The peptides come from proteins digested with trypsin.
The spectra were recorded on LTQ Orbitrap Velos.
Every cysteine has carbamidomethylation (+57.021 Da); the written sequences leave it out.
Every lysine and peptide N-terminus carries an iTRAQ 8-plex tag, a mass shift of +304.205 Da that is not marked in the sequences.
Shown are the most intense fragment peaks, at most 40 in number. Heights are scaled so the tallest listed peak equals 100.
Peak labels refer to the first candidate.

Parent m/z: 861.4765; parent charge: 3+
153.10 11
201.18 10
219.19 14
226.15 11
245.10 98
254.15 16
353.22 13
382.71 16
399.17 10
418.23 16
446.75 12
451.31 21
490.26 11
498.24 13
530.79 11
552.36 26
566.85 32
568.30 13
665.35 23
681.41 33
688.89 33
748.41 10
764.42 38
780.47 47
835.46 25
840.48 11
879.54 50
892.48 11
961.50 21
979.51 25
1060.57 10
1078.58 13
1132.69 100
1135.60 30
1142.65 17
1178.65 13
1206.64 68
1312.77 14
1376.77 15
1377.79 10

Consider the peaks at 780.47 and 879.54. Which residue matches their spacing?
Taking the difference yields 99.07, in agreement with valine (V), residue mass 99.07.

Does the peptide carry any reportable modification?
Yes. Modification entry: oxidation on M2 and oxidation on M13.

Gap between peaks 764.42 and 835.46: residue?
The residue mass of alanine (A) is 71.04, which matches the gap of 71.04.

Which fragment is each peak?
451.31	y_1 +K
552.36	y_2 +T
681.41	y_3 +E
780.47	y_4 +V
879.54	y_5 +V
1132.69	y_8 +PGV
566.85	y_8²⁺
1376.77	y_10 +PM(+15.99)
688.89	y_10²⁺
665.35	b_4
764.42	b_5 +V
835.46	b_6 +A
892.48	b_7 +G
979.51	b_8 +S
1078.58	b_9 +V
1135.60	b_10 +G
1206.64	b_11 +A
1312.77	y_10-CH4SO
961.50	b_8-H2O
1060.57	b_9-H2O
1142.65	b_11-CH4SO
1178.65	a_11
245.10	internal-PM(+15.99)
254.15	internal-PGV
353.22	internal-PGVV
399.17	internal-PM(+15.99)PG
498.24	internal-PM(+15.99)PGV

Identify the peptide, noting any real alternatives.
AM(+15.99)AAVAGSVGAPM(+15.99)PGVVVETK (almost certain)

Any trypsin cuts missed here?
No, none.

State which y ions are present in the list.
y1, y2, y3, y4, y5, y8 and y10.